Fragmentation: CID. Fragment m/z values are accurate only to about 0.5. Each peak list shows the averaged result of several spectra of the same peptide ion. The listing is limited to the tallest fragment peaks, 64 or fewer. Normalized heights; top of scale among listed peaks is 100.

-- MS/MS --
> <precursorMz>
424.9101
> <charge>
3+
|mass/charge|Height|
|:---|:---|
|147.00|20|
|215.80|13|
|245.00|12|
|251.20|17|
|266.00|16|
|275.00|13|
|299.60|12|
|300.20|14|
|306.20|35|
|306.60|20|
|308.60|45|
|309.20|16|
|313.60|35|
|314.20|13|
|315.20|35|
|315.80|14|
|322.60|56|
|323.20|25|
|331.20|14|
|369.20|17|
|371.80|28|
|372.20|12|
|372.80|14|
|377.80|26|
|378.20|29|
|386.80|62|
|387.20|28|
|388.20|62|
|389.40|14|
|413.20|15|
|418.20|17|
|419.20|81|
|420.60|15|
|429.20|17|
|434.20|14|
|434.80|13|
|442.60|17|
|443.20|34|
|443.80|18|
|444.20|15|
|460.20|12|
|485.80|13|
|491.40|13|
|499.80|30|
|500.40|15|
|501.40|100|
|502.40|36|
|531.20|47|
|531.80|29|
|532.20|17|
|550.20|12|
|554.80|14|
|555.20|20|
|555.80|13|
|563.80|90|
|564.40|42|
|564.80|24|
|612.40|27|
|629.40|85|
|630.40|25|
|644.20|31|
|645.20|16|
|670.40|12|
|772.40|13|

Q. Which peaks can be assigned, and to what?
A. y1 = 147.00; b5++ = 266.00; y2 = 275.00; y5++ = 315.20; b6++ = 322.60; b3 = 331.20; y6++ = 371.80; b7++ = 386.80; y3 = 388.20; y3 13C = 389.40; precursor-H2O+++ = 419.20; b8++ = 443.20; b4 = 460.20; b9++ = 499.80; y4 = 501.40; y4 13C = 502.40; b5 = 531.20; b10++ = 563.80; y5 = 629.40; y5 13C = 630.40; b6 = 644.20; b6 13C = 645.20; b7 = 772.40

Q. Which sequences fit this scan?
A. SKDEALQLIQK - 99%

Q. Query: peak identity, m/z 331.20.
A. That peak, m/z 331.20, is b3: the first 3 residues (SKD), charge 1+.

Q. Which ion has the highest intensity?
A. m/z 501.40 is labelled y4, which refers to the last 4 residues (LIQK), charge 1+.

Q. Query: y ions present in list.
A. y1, y2, y3, y4, y5 and y6.

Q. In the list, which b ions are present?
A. b3, b4, b5, b6, b7, b8, b9 and b10.